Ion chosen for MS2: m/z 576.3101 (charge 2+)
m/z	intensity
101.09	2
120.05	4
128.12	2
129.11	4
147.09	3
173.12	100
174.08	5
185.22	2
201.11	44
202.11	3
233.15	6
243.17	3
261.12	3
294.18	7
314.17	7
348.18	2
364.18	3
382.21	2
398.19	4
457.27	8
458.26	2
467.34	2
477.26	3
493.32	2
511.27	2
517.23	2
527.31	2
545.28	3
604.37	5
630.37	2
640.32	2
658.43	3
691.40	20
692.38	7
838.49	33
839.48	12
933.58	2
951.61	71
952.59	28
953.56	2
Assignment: TVLFSFYFK - 60%; else another sequence or form - 40%
Fragment ions: y2 294.18

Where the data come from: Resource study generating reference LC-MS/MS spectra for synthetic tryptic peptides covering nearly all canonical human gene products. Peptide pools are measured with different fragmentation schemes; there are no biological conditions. Conditions of this sample: run type: standard. The fragments were produced by HCD. Origin: chemical peptide synthesis.